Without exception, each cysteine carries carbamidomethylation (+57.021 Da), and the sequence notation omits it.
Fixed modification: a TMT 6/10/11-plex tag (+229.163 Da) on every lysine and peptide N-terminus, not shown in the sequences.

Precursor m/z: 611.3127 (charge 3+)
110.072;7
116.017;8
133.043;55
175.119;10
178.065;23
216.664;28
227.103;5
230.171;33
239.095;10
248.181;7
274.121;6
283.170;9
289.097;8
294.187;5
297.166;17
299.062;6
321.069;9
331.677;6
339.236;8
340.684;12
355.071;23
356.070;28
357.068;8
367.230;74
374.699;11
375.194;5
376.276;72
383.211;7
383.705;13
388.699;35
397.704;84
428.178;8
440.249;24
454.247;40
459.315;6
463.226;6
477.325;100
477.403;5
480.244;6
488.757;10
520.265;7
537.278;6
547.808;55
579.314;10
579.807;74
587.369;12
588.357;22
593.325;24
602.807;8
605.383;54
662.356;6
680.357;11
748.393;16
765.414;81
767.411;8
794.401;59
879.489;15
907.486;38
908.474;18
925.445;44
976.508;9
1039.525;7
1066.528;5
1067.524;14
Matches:
- HPESNLCCQTK, probability 0.99
Modified residues: only the fixed ones
Error: +2.2 ppm
Observed mass: 1830.916 Da
Identified fragments:
110.072;7 (immonium H)
116.017;8 (none)
133.043;55 (immonium C(cam))
175.119;10 (none)
178.065;23 (none)
216.664;28 (none)
227.103;5 (int(PE))
230.171;33 (cleaved tag)
239.095;10 (none)
248.181;7 (none)
274.121;6 (int(LC))
283.170;9 (none)
289.097;8 (int(CQ))
294.187;5 (y3-H2O++)
297.166;17 (b3++)
299.062;6 (none)
321.069;9 (int(CC))
331.677;6 (b4-H2O++)
339.236;8 (a1)
340.684;12 (b4++)
355.071;23 (none)
356.070;28 (none)
357.068;8 (none)
367.230;74 (b1)
374.699;11 (y4-NH3++)
375.194;5 (none)
376.276;72 (y1)
383.211;7 (y4++)
383.705;13 (none)
388.699;35 (b5-H2O++)
397.704;84 (b5++)
428.178;8 (int(PESN))
440.249;24 (none)
454.247;40 (b6++)
459.315;6 (y2-H2O)
463.226;6 (y5++)
477.325;100 (y2)
477.403;5 (none)
480.244;6 (none)
488.757;10 (none)
520.265;7 (none)
537.278;6 (none)
547.808;55 (none)
579.314;10 (none)
579.807;74 (none)
587.369;12 (y3-H2O)
588.357;22 (y3-NH3)
593.325;24 (b3)
602.807;8 (none)
605.383;54 (y3)
662.356;6 (none)
680.357;11 (b4)
748.393;16 (y4-NH3)
765.414;81 (y4)
767.411;8 (none)
794.401;59 (b5)
879.489;15 (a6)
907.486;38 (b6)
908.474;18 (none)
925.445;44 (y5)
976.508;9 (none)
1039.525;7 (a7)
1066.528;5 (none)
1067.524;14 (b7)

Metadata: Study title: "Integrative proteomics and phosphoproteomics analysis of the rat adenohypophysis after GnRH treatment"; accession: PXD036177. Sampled organism(s): Rattus norvegicus. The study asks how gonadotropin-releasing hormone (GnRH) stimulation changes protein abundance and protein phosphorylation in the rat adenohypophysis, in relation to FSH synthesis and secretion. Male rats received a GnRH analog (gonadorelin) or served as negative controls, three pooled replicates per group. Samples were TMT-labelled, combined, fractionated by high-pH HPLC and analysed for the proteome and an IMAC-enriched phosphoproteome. Conditions of this sample: material: adenohypophysis; multiplexed conditions: negative control and GnRH (gonadorelin) treated. The enzyme used for digestion was trypsin. The spectra come from Q Exactive HF, and fragmentation was by HCD.